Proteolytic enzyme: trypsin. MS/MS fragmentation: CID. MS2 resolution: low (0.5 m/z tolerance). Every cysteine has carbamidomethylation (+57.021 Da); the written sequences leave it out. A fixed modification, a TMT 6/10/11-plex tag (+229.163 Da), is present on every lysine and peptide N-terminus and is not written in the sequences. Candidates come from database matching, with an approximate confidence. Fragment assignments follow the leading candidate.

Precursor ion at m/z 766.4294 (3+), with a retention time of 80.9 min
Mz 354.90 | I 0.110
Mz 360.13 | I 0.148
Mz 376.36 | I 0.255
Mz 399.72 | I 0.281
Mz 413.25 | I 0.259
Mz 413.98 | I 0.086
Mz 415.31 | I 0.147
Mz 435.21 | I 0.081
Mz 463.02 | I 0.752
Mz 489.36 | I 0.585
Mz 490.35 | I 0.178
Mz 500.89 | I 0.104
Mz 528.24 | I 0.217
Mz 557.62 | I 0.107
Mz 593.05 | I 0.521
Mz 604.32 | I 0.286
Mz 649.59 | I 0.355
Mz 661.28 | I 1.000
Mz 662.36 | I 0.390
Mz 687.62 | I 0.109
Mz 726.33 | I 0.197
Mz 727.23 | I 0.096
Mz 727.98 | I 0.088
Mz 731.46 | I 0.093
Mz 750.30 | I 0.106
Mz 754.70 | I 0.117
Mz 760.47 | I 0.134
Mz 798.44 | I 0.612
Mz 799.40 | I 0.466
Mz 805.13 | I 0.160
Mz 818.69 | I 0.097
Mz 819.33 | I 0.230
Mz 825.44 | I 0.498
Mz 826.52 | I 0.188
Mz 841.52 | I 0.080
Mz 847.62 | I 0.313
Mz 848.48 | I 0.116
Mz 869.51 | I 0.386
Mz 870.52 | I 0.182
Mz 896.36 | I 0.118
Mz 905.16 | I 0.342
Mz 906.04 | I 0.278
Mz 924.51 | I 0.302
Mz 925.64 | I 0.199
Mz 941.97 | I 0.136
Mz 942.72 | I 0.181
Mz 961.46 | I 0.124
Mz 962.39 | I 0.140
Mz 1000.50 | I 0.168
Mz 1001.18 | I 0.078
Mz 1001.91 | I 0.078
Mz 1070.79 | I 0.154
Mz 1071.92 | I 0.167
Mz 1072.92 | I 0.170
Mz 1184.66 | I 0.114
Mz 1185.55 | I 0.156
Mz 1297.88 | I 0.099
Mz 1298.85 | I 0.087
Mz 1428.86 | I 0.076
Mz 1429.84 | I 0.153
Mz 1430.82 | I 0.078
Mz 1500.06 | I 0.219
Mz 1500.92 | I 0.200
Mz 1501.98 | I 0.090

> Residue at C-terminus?
It is lysine (K).

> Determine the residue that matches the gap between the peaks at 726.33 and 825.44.
The interval measures 99.11 and matches valine (V), residue mass 99.07.

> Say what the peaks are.
y1 at 376.36; y5²⁺ at 399.72; y6²⁺ at 435.21; y2 at 489.36; y2 iso1 at 490.35; y7²⁺ at 500.89; b8²⁺ at 528.24; y8²⁺ at 557.62; b9²⁺ at 593.05; y3 at 604.32; b10²⁺ at 649.59; y4 at 661.28; y4 iso1 at 662.36; y10²⁺ at 687.62; b5 at 726.33; b5 iso1 at 727.23; y11-H2O²⁺ at 727.98; b12²⁺ at 750.30; parent-H2O³⁺ at 760.47; y5 at 798.44; b13²⁺ at 819.33; b6 at 825.44; b6 iso1 at 826.52; b14²⁺ at 847.62; y6 at 869.51; y6 iso1 at 870.52; b15²⁺ at 905.16; b7 at 924.51; b7 iso1 at 925.64; y15²⁺ at 941.97; b16²⁺ at 961.46; y7 at 1000.50; b9 at 1184.66; b11 at 1428.86

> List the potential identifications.
GQPTLVVMELMAHGDLK - 99%

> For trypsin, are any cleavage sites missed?
It has none.

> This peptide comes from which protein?
Insulin receptor (INSR, P06213), residues 1096 to 1112.

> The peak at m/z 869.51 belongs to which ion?
Peak m/z 869.51 -> y6: the last 6 residues (AHGDLK), charge 1+.

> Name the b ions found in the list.
b5, b6, b7, b8, b9, b10, b11, b12, b13, b14, b15 and b16.